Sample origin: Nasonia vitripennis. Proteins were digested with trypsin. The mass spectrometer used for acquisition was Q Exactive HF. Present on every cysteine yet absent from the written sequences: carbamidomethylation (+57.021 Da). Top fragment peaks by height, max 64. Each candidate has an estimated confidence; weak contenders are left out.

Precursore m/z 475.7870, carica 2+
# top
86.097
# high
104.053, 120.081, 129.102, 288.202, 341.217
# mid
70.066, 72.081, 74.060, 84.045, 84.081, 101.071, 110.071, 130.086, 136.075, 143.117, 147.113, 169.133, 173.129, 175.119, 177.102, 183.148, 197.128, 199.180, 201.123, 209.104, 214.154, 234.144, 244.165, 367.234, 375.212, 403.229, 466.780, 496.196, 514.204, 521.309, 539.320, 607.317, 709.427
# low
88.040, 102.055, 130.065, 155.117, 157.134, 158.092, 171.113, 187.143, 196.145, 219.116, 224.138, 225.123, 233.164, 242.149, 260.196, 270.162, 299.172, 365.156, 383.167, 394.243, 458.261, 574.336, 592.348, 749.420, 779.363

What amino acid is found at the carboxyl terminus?
Residue: lysine (K).

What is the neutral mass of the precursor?
949.559 Da, i.e. (m/z − 1.00728) × 2.

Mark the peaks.
147.113 is y1, 244.165 is y2, 341.217 is y3, 539.320 is y5, 270.162 is y5^2, 709.427 is y7, 242.149 is b2, 299.172 is b3, 129.102 is y1-H2O, 130.086 is y1-NH3, 521.309 is y5-H2O, 224.138 is b2-H2O, 225.123 is b2-NH3, 394.243 is b4-H2O, 592.348 is b6-H2O, 101.071 is a1, 214.154 is a2, 466.780 is parent-H2O^2, 143.117 is int(LG-CO), 171.113 is int(LG), 70.066 is P immonium, 74.060 is T immonium, 84.045 is Q-NH3 immonium, 84.081 is K-NH3 immonium, 86.097 is L/I immonium

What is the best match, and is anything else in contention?
* QLGIPTPPK [very high, 99%]
Likely co-fragmented peptide: AHSSMMGDGFDIR (3+), giving 175.119 is y1, 209.104 is b2, 288.202 is y2, 383.167 is b4, 403.229 is y3, 514.204 is b5, 607.317 is y5, 779.363 is y7